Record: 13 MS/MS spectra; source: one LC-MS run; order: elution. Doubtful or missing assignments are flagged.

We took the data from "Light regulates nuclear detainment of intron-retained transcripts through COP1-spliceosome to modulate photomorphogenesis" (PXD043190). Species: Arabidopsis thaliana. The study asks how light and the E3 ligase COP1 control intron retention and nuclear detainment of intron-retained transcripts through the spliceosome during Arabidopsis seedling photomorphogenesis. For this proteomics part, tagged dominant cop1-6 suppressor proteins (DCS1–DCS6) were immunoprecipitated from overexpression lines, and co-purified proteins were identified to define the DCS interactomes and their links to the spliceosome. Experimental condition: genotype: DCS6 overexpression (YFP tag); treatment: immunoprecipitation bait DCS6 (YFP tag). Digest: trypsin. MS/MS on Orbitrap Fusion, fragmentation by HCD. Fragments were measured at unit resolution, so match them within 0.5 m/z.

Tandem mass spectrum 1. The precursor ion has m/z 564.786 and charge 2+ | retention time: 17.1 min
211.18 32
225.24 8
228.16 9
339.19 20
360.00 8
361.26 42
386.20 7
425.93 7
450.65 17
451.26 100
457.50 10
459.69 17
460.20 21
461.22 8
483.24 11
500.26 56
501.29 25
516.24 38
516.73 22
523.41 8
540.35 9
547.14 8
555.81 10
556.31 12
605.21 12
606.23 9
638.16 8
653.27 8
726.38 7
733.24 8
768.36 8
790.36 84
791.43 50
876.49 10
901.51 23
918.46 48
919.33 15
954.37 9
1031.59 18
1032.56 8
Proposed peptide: PLQGKEDADR
Estimated probability: 99%
Explained intensity: 55%
Neutral mass: 1127.557 Da
Cleavage: one end was not made by the enzyme
Ion assignments: b2 = 211.18 | b3 = 339.19 | y3 = 361.26 | y8^2 = 460.20 | y9^2 = 516.24 | parent-H2O^2 = 555.81 | y5 = 605.21 | b6 = 653.27 | y6 = 733.24 | b7 = 768.36 | y7 = 790.36 | y7+i = 791.43 | y8-NH3 = 901.51 | y8 = 918.46 | y8+i = 919.33 | b9 = 954.37 | y9 = 1031.59 | y9+i = 1032.56

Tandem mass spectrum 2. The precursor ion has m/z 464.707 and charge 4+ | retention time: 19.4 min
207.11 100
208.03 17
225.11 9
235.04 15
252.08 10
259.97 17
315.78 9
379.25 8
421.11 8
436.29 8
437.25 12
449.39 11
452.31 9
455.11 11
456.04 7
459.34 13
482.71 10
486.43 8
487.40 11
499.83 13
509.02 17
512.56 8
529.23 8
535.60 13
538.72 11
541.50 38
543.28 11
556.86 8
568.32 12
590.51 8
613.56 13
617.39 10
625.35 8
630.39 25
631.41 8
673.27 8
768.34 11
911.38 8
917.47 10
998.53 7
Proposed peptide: SFSGDLNHSGSHSGSHSR
Estimated probability: 99%
Explained intensity: 56%
Neutral mass: 1854.799 Da
Cleavage: one end was not made by the enzyme
Ion assignments: a2 = 207.11 | b2 = 235.04 | y6^2 = 315.78 | b4 = 379.25 | y13^3 = 455.11 | y4 = 486.43 | y10^2 = 499.83 | y15^3 = 512.56 | y16^3 = 541.50 | y5 = 543.28 | y11^2 = 568.32 | y17^3 = 590.51 | y12^2 = 625.35 | y6 = 630.39 | y6+i = 631.41 | y15^2 = 768.34 | y9 = 911.38 | y10 = 998.53

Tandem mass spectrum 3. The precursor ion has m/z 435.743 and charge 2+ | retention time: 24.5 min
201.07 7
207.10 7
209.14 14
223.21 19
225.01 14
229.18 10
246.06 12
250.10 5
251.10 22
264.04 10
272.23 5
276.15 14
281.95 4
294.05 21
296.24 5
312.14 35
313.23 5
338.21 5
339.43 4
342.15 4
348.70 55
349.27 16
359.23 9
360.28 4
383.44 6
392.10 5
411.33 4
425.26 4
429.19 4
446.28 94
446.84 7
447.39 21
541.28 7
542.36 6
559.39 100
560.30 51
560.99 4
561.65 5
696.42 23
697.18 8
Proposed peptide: SSHLSLAR
Estimated probability: 99%
Explained intensity: 58%
Neutral mass: 869.471 Da
Cleavage: one end was not made by the enzyme
Ion assignments: y2-NH3 = 229.18 | y2 = 246.06 | b3-H2O = 294.05 | b3 = 312.14 | y3-NH3 = 342.15 | y6^2 or b7^2 = 348.70 | y3 = 359.23 | b4 = 425.26 | y4-NH3 = 429.19 | y4 = 446.28 | y5-H2O = 541.28 | y5 = 559.39 | y6 or b7 = 696.42

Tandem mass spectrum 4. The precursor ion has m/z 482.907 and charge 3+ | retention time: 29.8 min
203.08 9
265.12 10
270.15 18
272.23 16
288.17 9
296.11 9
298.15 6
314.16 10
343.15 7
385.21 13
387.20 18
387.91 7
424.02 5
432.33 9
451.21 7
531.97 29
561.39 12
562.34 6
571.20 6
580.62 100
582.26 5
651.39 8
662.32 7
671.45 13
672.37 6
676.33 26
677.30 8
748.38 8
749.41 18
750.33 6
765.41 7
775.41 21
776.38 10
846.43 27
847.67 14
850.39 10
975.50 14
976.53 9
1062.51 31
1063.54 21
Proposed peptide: SSLPSEAVDEKER
Estimated probability: 99%
Explained intensity: 69%
Neutral mass: 1445.699 Da
Cleavage: one end was not made by the enzyme
Ion assignments: b3-H2O = 270.15 | b3 = 288.17 | b4 = 385.21 | y10^3 = 387.20 | y7^2 = 424.02 | y3 = 432.33 | y9^2 = 531.97 | y4 = 561.39 | y10-H2O^2 = 571.20 | y10^2 = 580.62 | y12-H2O^2 = 671.45 | y5 = 676.33 | y5+i = 677.30 | y6 = 775.41 | y6+i = 776.38 | y7 = 846.43 | y8 = 975.50 | y8+i = 976.53 | y9 = 1062.51 | y9+i = 1063.54

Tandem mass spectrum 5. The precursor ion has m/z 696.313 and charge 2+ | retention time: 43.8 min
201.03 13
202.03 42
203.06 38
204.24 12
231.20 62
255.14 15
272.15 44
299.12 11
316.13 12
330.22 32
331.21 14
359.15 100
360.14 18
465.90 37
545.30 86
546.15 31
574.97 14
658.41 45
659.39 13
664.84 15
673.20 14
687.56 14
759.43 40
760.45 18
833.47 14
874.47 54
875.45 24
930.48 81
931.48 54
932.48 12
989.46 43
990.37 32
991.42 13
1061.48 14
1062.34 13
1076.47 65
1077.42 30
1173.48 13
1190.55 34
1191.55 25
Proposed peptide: SNNSDDTLWSPR
Estimated probability: 99%
Explained intensity: 64%
Species: Arabidopsis thaliana
Neutral mass: 1390.611 Da
Cleavage: one end was not made by the enzyme
Ion assignments: b2 = 202.03 | y2-NH3 = 255.14 | y2 = 272.15 | b3-NH3 = 299.12 | b3 = 316.13 | y3 = 359.15 | y3+i = 360.14 | y4 = 545.30 | y4+i = 546.15 | y5 = 658.41 | y5+i = 659.39 | parent-H2O^2 = 687.56 | y6 = 759.43 | y6+i = 760.45 | y7 = 874.47 | y7+i = 875.45 | y8 = 989.46 | y8+i = 990.37 | y9 = 1076.47 | y9+i = 1077.42 | y10-NH3 = 1173.48 | y10 = 1190.55 | y10+i = 1191.55

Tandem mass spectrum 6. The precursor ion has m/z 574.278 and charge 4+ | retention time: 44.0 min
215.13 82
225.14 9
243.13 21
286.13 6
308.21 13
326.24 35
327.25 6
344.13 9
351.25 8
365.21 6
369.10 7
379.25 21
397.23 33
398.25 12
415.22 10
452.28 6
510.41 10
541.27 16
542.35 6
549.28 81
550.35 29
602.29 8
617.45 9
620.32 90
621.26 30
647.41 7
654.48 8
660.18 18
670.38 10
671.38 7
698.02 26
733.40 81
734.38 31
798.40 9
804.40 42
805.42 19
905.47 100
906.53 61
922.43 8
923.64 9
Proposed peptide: VVGILESQGVDYETVDVLDDE
Estimated probability: 15%
Could also be: ITEGESITEDKEANSSNAGGKR via the M+1 peak 10%
Neutral mass: 2293.083 Da
Ion assignments, assuming the first: b4-H2O = 351.25 | b4 = 369.10 | b11^2 = 549.28 | a7 = 670.38 | a8 = 798.40 | y7 = 804.40 | y7+i = 805.42 | y8 = 905.47 | y8+i = 906.53

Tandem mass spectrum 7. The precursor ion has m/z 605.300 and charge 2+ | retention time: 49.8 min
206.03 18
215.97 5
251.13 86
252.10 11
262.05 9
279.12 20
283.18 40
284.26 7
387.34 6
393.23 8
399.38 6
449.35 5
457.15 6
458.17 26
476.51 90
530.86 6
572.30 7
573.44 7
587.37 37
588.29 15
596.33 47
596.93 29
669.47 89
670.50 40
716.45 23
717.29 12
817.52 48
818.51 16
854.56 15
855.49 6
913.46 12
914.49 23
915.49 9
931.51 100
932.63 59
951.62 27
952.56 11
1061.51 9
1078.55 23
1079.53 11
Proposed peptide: MFNTEEALVR
Estimated probability: 99%
Explained intensity: 56%
Neutral mass: 1208.585 Da
Cleavage: one end was not made by the enzyme
Ion assignments: a2 = 251.13 | b2 = 279.12 | y3 = 387.34 | b3 = 393.23 | y9-H2O^2 = 530.86 | y5 = 587.37 | y5+i = 588.29 | parent-H2O^2 = 596.33 | y6 = 716.45 | y6+i = 717.29 | y7 = 817.52 | y7+i = 818.51 | y8-H2O = 913.46 | y8-NH3 = 914.49 | y8-NH3+i = 915.49 | y8 = 931.51 | y8+i = 932.63 | y9-NH3 = 1061.51 | y9 = 1078.55 | y9+i = 1079.53

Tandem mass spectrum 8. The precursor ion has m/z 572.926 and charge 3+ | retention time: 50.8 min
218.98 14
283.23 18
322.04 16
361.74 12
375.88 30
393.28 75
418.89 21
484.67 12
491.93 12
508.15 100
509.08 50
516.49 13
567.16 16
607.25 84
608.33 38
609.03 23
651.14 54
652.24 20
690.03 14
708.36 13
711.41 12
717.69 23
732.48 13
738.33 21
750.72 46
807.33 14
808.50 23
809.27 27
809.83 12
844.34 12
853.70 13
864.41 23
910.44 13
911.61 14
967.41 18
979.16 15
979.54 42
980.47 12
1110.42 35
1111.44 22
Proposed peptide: TYRDDVGGN(deam)MVDAFR
Estimated probability: 99%
Explained intensity: 64%
Species: Arabidopsis thaliana
Neutral mass: 1715.756 Da
Ion assignments: y2 = 322.04 | b6^2 = 375.88 | y3 = 393.28 | y9^2 = 484.67 | y4 = 508.15 | parent-H2O^3 = 567.16 | y5 = 607.25 | y5+i = 608.33 | b5 = 651.14 | b5+i = 652.24 | y6 = 738.33 | b7 = 807.33 | y14^2 = 808.50 | b8 = 864.41 | y8 = 910.44 | y9 = 967.41 | b9 = 979.54 | b9+i = 980.47 | b10 = 1110.42 | b10+i = 1111.44

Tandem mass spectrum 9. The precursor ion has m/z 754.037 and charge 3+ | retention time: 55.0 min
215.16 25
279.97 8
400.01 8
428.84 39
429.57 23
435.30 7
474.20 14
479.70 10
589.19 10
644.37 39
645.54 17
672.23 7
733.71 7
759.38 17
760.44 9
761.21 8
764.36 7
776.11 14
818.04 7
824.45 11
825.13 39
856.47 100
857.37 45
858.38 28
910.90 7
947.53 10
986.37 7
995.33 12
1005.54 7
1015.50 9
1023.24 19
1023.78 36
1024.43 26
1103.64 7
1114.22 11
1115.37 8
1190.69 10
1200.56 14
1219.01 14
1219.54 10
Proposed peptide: TLGPDEPHAAGTAWPDGIVAER
Estimated probability: 90%
Explained intensity: 60%
Species: Arabidopsis thaliana
Neutral mass: 2259.089 Da
Cleavage: one end was not made by the enzyme
Ion assignments: b2 = 215.16 | y8^2 = 428.84 | y4 = 474.20 | y6 = 644.37 | y6+i = 645.54 | y13^2 = 672.23 | y7 = 759.38 | y7+i = 760.44 | y15^2 = 776.11 | y16^2 = 824.45 | y8 = 856.47 | y8+i = 857.37 | y19^2 = 995.33 | y20^2 = 1023.78 | y9-H2O = 1024.43 | b13-H2O = 1200.56

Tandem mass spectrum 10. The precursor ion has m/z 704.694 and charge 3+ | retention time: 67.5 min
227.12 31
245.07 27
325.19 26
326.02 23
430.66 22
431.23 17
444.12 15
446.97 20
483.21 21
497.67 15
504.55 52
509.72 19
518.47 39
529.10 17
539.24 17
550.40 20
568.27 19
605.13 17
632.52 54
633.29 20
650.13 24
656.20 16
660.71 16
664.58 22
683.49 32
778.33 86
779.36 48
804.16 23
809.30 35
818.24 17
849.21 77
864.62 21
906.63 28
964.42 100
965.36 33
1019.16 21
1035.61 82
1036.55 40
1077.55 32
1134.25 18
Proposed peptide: PELKPILDEIDAGGPSAMMK
Estimated probability: 90%
Explained intensity: 49%
Neutral mass: 2111.060 Da
Cleavage: one end was not made by the enzyme
Ion assignments: b2 = 227.12 | y10^2 = 483.21 | b9^2 = 518.47 | y11^2 = 539.24 | b11^2 = 632.52 | y8 = 778.33 | y8+i = 779.36 | b8 = 906.63 | y10 = 964.42 | y10+i = 965.36 | b9 = 1035.61 | b9+i = 1036.55 | y11 = 1077.55

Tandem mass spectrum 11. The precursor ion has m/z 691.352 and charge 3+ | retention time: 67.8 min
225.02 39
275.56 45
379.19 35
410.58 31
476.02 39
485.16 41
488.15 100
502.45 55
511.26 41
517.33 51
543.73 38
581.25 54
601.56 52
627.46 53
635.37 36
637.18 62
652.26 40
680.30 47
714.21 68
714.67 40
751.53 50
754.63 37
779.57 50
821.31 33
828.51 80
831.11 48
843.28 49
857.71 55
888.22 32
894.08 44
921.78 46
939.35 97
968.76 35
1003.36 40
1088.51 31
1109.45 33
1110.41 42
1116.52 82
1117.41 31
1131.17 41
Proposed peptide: MDRIDSGLDLQNLIPSER
Estimated probability: 90%
Explained intensity: 29%
Neutral mass: 2071.034 Da
Cleavage: one end was not made by the enzyme
Ion assignments: y4 = 488.15 | b9^2 = 502.45 | y5 = 601.56 | b12^2 = 680.30 | y6 = 714.21 | y7 = 828.51 | b9 = 1003.36 | b10 = 1116.52 | b10+i = 1117.41

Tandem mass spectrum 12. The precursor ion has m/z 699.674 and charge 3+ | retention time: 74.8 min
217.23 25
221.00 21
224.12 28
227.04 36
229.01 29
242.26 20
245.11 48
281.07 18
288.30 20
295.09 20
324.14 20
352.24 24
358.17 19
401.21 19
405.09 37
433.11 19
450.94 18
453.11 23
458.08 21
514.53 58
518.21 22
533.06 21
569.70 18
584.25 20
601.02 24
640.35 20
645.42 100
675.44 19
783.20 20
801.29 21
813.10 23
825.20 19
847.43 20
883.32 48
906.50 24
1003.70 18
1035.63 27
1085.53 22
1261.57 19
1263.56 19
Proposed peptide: EDPELKPILDEIDAGGPSAM
Estimated probability: 80%
Neutral mass: 2096.000 Da
Ion assignments: y2 = 221.00 | b2-H2O = 227.04 | b2 = 245.11 | b3-H2O = 324.14 | y4 = 405.09 | b4-H2O = 453.11 | b9^2 = 518.21 | b5 = 584.25 | b11^2 = 640.35 | b9 = 1035.63 | b11-H2O = 1261.57

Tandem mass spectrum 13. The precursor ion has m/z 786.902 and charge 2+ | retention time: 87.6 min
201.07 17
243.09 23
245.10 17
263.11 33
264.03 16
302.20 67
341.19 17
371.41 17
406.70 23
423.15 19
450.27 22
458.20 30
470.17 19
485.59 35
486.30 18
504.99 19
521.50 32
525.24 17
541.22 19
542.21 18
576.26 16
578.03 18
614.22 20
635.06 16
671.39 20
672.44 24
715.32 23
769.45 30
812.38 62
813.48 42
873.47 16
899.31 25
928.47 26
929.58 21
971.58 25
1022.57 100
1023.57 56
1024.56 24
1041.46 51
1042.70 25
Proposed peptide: LENQDAIDAAIVGML
Estimated probability: 45%
Could also be: IENQDAIDAAIVGML 45%
Neutral mass: 1571.789 Da
Ion assignments, assuming the first: b2 = 243.09 | y2-H2O = 245.10 | y2 = 263.11 | y3-H2O = 302.20 | b6 = 671.39 | b8 = 899.31 | b10 = 1041.46